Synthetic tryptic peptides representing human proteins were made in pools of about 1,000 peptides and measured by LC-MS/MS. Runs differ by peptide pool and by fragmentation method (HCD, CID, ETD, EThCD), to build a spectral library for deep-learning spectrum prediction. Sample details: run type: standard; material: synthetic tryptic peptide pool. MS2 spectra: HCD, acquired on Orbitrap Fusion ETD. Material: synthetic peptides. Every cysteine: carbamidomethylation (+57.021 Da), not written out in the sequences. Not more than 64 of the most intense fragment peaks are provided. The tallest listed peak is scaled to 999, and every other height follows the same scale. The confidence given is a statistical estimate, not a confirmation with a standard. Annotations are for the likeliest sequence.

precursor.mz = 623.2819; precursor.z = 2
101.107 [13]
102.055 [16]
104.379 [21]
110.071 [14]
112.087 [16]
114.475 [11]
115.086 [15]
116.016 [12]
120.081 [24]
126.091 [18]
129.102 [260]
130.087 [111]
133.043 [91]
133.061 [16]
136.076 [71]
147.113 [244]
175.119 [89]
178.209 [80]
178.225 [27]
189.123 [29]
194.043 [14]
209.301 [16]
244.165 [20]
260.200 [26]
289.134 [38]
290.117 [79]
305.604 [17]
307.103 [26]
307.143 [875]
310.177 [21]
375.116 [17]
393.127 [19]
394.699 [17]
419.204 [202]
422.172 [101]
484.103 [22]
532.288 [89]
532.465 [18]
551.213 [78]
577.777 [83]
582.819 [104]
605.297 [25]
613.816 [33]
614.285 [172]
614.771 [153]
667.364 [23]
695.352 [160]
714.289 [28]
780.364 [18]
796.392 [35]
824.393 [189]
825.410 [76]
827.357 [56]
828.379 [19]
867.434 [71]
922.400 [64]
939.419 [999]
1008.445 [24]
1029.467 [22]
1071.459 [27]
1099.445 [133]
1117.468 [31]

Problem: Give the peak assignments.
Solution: b7 (939.419); y2 (307.143); y1-H2O (129.102); y1 (147.113); b3 (419.204); b6 (824.393); b5 (695.352); precursor-NH3++ (614.771); b8 (1099.445); y1-NH3 (130.087); y3 (422.172); Imm-C(cam) (133.043); b4 (532.288); y2-NH3 (290.117); y4 (551.213); b6 isotope (825.410); Imm-Y (136.076); b7-NH3 (922.400); y6 (827.357); y2-H2O (289.134); a6 (796.392); a8 (1071.459); Imm-F (120.081); a5 (667.364); Imm-R-NH3 (112.087); Imm-E (102.055); Imm-K (101.107)

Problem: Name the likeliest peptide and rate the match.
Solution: RFDLYEDCK 99%

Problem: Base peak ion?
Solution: The ion b7 accounts for m/z 939.419: the first 7 residues (RFDLYED), charge 1+.

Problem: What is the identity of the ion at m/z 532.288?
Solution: Assignment for m/z 532.288: b4, i.e. the first 4 residues (RFDL), charge 1+.

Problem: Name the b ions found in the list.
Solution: b3, b4, b5, b6, b7 and b8.

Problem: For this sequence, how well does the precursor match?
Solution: The error is -0.3 ppm relative to the theoretical m/z of 623.2821.